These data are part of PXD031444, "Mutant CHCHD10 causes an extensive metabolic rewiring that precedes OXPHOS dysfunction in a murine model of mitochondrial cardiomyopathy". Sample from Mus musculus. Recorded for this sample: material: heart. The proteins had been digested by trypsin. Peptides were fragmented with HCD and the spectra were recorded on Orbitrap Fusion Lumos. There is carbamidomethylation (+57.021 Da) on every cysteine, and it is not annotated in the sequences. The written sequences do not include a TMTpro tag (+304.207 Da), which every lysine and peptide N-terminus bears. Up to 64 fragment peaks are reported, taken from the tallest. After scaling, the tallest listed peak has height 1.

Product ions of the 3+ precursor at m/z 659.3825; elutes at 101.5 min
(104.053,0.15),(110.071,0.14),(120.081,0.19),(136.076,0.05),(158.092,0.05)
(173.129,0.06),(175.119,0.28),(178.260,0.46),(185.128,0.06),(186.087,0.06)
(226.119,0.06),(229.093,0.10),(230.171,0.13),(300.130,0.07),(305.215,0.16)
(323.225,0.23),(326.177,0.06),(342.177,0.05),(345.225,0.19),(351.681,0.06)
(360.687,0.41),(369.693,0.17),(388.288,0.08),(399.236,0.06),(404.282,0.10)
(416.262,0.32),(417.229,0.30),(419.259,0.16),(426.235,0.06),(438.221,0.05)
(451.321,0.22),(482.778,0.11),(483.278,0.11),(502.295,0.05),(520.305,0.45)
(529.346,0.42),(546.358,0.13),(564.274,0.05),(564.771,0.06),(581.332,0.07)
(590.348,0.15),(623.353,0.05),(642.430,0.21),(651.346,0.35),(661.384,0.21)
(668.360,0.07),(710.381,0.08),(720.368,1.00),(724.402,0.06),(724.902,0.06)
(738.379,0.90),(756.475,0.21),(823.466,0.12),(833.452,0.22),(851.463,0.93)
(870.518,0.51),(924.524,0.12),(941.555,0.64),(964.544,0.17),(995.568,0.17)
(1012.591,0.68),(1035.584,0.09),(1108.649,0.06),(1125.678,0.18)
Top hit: NTMSLLAANNLLAGLR
Posterior probability: 99%
Modified residues: only the fixed ones
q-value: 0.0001
Protein match: Glyoxylate reductase/hydroxypyruvate reductase (Grhpr, Q91Z53)
Location: 303-318
Organism: Mus musculus
Ion assignments: 104.053 is Imm-M; 158.092 is y(1)-17; 175.119 is y(1); 185.128 is int(LA); 186.087 is int(AN); 229.093 is int(NN); 300.130 is int(ANN); 305.215 is intact tag; 342.177 is int(NNL); 345.225 is y(3); 399.236 is y(4)-17; 416.262 is y(4); 419.259 is b(1); 502.295 is b(2)-18; 520.305 is b(2); 529.346 is y(5); 623.353 is a(3); 642.430 is y(6); 651.346 is b(3); 710.381 is a(4); 720.368 is b(4)-18; 738.379 is b(4); 756.475 is y(7); 823.466 is a(5); 833.452 is b(5)-18; 851.463 is b(5); 870.518 is y(8); 924.524 is y(9)-17; 941.555 is y(9); 964.544 is b(6); 995.568 is y(10)-17; 1012.591 is y(10); 1035.584 is b(7); 1108.649 is y(11)-17; 1125.678 is y(11)